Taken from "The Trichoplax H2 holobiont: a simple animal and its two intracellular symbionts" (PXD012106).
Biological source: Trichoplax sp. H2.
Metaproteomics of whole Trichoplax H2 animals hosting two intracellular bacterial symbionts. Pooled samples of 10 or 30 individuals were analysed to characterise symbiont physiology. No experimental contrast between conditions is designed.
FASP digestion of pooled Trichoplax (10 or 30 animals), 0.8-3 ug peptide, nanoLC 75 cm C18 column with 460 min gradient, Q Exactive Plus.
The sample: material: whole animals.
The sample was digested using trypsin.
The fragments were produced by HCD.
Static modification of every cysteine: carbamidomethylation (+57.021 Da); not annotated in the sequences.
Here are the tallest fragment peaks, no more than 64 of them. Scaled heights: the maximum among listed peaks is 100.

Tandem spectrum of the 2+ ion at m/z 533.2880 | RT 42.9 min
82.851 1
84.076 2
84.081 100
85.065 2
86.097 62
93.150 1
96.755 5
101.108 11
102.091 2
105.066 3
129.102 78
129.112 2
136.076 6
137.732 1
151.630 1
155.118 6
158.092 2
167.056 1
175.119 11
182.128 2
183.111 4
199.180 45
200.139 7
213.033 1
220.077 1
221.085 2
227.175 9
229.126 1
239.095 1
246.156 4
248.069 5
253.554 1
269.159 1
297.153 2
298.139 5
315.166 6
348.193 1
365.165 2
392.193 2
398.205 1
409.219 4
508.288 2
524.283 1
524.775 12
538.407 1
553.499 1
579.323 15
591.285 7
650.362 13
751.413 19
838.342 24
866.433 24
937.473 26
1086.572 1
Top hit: KADTAAVYAR (prob. 99%)
Modifications: none | Chemical formula: C46H76N14O15 | Theoretical neutral mass: 1064.5615 Da | Precursor error: -0.0 ppm | Matched intensity: 51% | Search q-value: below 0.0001 | Source protein: Peptidase M3A/M3B catalytic domain-containing protein (TRIADDRAFT_22587, B3RQH1) | Residues the ladder does not order: none
Peak assignments:
imm. K-NH3 84.081
a1 101.108
imm. R 129.112
imm. Y 136.076
y1-NH3 158.092
y1 175.119
b2-H2O 182.128
b2-NH3 183.111
b2 200.139
y2 246.156
b3-H2O 297.153
b3-NH3 298.139
b3 315.166
y3-NH3 392.193
b4-H2O 398.205
y3 409.219
y4 508.288
precursor-H2O++ 524.283
precursor-NH3++ 524.775
y5 579.323
y6 650.362
y7 751.413
y8 866.433
y9 937.473